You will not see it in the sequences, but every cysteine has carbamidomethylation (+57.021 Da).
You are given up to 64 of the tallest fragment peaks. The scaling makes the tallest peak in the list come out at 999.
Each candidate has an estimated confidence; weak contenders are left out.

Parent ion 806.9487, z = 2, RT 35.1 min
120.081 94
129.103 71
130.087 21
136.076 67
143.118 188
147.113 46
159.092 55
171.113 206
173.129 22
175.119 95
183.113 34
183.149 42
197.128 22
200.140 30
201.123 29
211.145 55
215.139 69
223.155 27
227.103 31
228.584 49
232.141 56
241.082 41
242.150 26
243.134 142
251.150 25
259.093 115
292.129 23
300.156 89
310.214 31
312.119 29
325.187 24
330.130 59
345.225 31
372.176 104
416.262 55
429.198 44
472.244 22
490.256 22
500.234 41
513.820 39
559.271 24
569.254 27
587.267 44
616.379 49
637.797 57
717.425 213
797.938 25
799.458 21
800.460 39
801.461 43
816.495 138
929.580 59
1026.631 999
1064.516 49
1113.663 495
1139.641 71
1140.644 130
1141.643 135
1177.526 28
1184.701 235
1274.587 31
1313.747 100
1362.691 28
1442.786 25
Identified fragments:
175.119 → y1+ +R
232.141 → y2+ +G
345.225 → y3+ +L
416.262 → y4+ +A
616.379 → y6+ +SI
717.425 → y7+ +T
816.495 → y8+ +V
929.580 → y9+ +L
1026.631 → y10+ +P
513.820 → y10++
1113.663 → y11+ +S
1184.701 → y12+ +A
1313.747 → y13+ +E
1442.786 → y14+ +E
171.113 → b2+ +GL
300.156 → b3+ +E
429.198 → b4+ +E
500.234 → b5+ +A
587.267 → b6+ +S
569.254 → b6-H2O+
143.118 → a2+
472.244 → a5+
559.271 → a6+
797.938 → precursor-H2O++
173.129 → internal-VT-CO
183.113 → internal-VT-H2O
183.149 → internal-PL-CO
201.123 → internal-VT
211.145 → internal-PL
215.139 → internal-LE-CO
241.082 → internal-EE-H2O
242.150 → internal-ALG
243.134 → internal-LE
259.093 → internal-EE
310.214 → internal-PLV
312.119 → internal-EEA-H2O
330.130 → internal-EEA
372.176 → internal-LEE
Match: GLEEASPLVTSIALGR (99%)
Mods: none | Monoisotopic mass: 1611.8832 Da | Mass error: -0.2 ppm | Cleavages seen: 13 of 15 | Precursor neutral mass: 1611.883 Da

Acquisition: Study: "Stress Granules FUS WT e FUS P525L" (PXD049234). Species of origin: Homo sapiens. Sample conditions: material: stress granule immunoprecipitate; genotype: FUS P525L; treatment: anti-GFP pull-down (GFP-G3BP1); stress: sodium arsenite 0.5 mM. Digestion of the proteins employed trypsin. Recorded with HCD fragmentation (instrument: Orbitrap Exploris 480).